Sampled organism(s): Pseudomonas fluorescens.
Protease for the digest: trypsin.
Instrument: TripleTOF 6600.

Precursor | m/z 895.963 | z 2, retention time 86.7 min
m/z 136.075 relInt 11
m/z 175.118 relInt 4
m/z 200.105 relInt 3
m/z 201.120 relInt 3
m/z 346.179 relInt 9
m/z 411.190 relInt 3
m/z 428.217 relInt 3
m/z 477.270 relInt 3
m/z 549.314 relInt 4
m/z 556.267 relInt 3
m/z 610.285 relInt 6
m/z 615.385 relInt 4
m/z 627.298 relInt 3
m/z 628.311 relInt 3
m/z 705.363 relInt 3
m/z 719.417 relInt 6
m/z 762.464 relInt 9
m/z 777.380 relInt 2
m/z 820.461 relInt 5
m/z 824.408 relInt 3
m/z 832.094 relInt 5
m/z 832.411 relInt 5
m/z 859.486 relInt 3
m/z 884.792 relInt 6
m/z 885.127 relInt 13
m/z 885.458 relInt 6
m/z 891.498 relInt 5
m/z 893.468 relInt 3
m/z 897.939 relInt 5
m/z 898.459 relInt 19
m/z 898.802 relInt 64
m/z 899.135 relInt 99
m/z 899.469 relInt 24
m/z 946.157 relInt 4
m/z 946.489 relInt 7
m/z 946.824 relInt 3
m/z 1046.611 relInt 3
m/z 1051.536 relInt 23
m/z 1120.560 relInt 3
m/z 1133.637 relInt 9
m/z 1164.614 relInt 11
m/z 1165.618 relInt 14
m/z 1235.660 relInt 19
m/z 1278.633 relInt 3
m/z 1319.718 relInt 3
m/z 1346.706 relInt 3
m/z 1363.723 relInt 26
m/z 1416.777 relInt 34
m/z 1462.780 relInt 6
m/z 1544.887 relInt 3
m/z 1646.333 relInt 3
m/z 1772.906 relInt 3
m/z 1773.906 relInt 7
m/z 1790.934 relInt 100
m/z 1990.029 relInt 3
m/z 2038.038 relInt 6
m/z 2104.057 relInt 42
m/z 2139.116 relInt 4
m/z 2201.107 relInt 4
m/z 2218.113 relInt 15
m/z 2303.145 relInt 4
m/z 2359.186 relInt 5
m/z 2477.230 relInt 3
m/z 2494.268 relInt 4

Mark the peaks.
175.118 y1 | 200.105 b2 | 411.190 b4-NH3 | 428.217 b4 | 549.314 y4 | 556.267 b5 | 610.285 b6-NH3 | 627.298 b6 | 719.417 y6 | 820.461 y7 | 891.498 y8 | 1051.536 y9 | 1164.614 y10 | 1165.618 y10+i | 1235.660 y11 | 1346.706 y12-NH3 | 1363.723 y12 | 1462.780 y13

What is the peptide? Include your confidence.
{"QAEVQAIC(+57.02)ATGINLFR": 0.99}

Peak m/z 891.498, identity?
The annotation at m/z 891.498 is y8, which stands for the last 8 residues (ATGINLFR), charge 1+.

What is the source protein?
Methionine--tRNA ligase (metG, A0A5E6MIA7), residues 469 to 484.

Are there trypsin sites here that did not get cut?
Count: 0.